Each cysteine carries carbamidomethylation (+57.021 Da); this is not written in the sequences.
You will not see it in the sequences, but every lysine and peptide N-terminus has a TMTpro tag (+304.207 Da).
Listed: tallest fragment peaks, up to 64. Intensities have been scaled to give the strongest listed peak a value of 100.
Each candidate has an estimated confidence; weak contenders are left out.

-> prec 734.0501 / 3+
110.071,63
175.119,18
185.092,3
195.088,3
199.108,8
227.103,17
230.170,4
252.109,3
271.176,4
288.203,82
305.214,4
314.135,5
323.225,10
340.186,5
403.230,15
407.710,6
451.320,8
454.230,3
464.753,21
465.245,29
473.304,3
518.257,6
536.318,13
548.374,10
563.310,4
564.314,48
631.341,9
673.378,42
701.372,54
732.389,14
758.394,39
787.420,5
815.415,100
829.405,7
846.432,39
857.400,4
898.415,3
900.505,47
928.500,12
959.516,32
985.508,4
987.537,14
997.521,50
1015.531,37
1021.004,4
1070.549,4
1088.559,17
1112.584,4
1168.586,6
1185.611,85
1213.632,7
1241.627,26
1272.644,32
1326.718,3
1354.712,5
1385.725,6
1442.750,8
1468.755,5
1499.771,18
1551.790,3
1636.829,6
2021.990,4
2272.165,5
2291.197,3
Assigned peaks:
175.12,y1 +R
288.20,y2 +I
403.23,y3 +D
518.26,y4 +D
631.34,y5 +L
732.39,y6 +T
846.43,y7 +N
959.52,y8 +I
1088.56,y9 +E
1185.61,y10 +P
1272.64,y11 +S
1385.73,y12 +L
1442.75,y13 +G
1499.77,y14 +G
1636.83,y15 +H
465.25,b1 +C
564.31,b2 +V
701.37,b3 +H
758.39,b4 +G
815.42,b5 +G
928.50,b6 +L
464.75,b6++
1015.53,b7 +S
1112.58,b8 +P
1241.63,b9 +E
1354.71,b10 +I
1468.76,b11 +N
271.18,y2-NH3
829.41,y7-NH3
1070.55,y9-H2O
1168.59,y10-NH3
997.52,b7-H2O
1551.79,b12-H2O
536.32,a2
673.38,a3
787.42,a5
900.51,a6
987.54,a7
1213.63,a9
1326.72,a10
185.09,internal-SP
195.09,internal-HG
199.11,internal-PE-CO
227.10,internal-PE
252.11,internal-HGG
314.14,internal-SPE
340.19,internal-PEI
454.23,internal-PEIN
110.07,Imm-H
305.21,tag ion
Suggested sequence: CVHGGLSPEINTLDDIR 0.99
Modifications: only the fixed ones
Formula: C87[13C]7H155N25[15N]2O31S
Monoisotopic mass: 2199.1279 Da
Precursor mass error: +0.3 ppm
Bond coverage: 16 of 16
Protein match: Protein phosphatase 3 catalytic subunit alpha (Ppp3ca, P63329)
Neutral mass: 2199.128 Da
Cleavage: one end was not made by the enzyme

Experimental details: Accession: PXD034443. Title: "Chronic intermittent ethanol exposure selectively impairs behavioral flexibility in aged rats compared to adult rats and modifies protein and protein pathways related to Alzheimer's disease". Species of origin: Rattus norvegicus. Conditions of this sample: material: hippocampus; time: young adult (8 weeks old at start); tmt mix: ethanol gavage and water gavage rats; fraction: 17. Digestion enzyme: trypsin. Source instrument: Q Exactive HF.